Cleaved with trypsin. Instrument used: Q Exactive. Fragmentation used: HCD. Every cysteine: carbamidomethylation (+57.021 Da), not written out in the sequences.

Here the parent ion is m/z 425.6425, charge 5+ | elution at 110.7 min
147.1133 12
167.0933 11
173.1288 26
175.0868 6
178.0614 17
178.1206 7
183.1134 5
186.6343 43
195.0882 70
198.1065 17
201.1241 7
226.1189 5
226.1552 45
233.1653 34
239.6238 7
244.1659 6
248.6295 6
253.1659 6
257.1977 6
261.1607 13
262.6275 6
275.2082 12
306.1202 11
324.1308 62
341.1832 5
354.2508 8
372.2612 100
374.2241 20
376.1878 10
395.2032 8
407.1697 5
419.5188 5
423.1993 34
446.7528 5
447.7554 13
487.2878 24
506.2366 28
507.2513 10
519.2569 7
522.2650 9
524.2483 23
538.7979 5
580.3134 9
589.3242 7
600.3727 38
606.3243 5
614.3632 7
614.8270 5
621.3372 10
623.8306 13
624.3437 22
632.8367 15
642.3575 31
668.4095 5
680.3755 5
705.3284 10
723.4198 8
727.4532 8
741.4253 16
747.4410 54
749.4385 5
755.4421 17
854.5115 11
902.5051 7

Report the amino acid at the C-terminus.
Lysine (K)

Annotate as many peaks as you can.
147.1133 (y1), 275.2082 (y2), 372.2612 (y3), 186.6343 (y3(2+)), 487.2878 (y4), 600.3727 (y5), 747.4410 (y6), 374.2241 (y6(2+)), 195.0882 (b2), 324.1308 (b3), 423.1993 (b4), 524.2483 (b5), 262.6275 (b5(2+)), 446.7528 (b8(2+)), 538.7979 (b10(2+)), 589.3242 (b11(2+)), 632.8367 (b12(2+)), 257.1977 (y2-H2O), 354.2508 (y3-H2O), 178.1206 (y3-NH3(2+)), 306.1202 (b3-H2O), 506.2366 (b5-H2O), 580.3134 (b11-H2O(2+)), 623.8306 (b12-H2O(2+)), 680.3755 (b13-H2O(2+)), 167.0933 (a2), 395.2032 (a4), 173.1288 (int VT-CO), 183.1134 (int VT-H2O), 201.1241 (int VT), 226.1552 (int PK), 233.1653 (int IF-CO), 261.1607 (int IF), 341.1832 (int DPK), 376.1878 (int FLD)

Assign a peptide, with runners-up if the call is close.
GHEVTVLRPSTSIFLDPKK (confident)

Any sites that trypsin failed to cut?
The peptide has 1, after K18.

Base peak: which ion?
The ion at m/z 372.2612 is y3, corresponding to the last 3 residues (PKK), charge 1+.

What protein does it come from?
UDP-glucuronosyltransferase (Ugt2b36, Q3UEP4), residues 50 to 68.

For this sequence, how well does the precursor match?
m/z (calc) = 425.6421; error = +1.0 ppm.